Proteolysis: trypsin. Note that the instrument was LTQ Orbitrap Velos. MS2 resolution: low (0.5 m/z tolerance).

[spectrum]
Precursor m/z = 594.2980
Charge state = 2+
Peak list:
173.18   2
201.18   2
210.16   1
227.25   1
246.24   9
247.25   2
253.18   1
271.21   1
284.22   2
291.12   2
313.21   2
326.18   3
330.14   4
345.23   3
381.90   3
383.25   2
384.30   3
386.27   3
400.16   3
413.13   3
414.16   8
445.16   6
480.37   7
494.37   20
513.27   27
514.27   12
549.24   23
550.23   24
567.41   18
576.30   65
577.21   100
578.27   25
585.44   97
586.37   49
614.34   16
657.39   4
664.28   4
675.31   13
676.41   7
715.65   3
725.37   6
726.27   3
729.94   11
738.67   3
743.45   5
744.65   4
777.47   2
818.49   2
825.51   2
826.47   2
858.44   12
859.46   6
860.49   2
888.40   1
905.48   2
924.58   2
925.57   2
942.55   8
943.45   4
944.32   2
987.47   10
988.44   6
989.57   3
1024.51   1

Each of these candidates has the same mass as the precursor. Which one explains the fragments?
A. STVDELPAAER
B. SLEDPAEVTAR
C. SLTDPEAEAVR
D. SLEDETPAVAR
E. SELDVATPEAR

Answer: D

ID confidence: 99%
Fragment assignments: 201.18 -> b2, 246.24 -> y2, 330.14 -> b3, 345.23 -> y3, 445.16 -> b4, 494.37 -> y9^2+, 513.27 -> y5, 514.27 -> y5 isotope, 585.44 -> precursor-18^2+, 614.34 -> y6, 657.39 -> b6-18, 675.31 -> b6, 676.41 -> b6 isotope, 725.37 -> y7-18, 743.45 -> y7, 858.44 -> y8, 859.46 -> y8 isotope, 942.55 -> b9, 943.45 -> b9 isotope, 987.47 -> y9, 988.44 -> y9 isotope